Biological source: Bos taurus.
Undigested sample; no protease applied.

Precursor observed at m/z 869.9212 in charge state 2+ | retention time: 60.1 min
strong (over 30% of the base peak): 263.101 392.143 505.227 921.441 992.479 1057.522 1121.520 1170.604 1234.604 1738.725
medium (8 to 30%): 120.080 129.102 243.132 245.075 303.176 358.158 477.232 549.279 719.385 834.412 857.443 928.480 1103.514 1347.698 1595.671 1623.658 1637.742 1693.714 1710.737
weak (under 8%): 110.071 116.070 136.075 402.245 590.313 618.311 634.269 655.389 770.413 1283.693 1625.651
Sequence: FDEILEASDGIM[Oxidation]VARG
Chance of being right: 99%
Formula: C74H119N19O27S
Calculated monoisotopic mass: 1737.8244 Da
Matched intensity: 82%
Bond coverage: 11 of 15
Precursor neutral mass: 1737.828 Da
Order not fixed by the main ion series: F1-D2, G10-I11, A14-G16
Ion assignments:
imm. F	120.08
internal-EI	243.13
internal-DE	245.08
b2	263.10
y3	303.18
internal-DEI	358.16
b3	392.14
y4	402.25
a4	477.23
b4	505.23
y5	549.28
a5	590.31
b5	618.31
y7-CH4SO	655.39
y7	719.39
y8-CH4SO	770.41
y8	834.41
y9-CH4SO	857.44
y9	921.44
y10-CH4SO	928.48
y10	992.48
y11-CH4SO	1057.52
y11-H2O	1103.51
y11	1121.52
y12-CH4SO	1170.60
y12	1234.60
y13-CH4SO	1283.69
y13	1347.70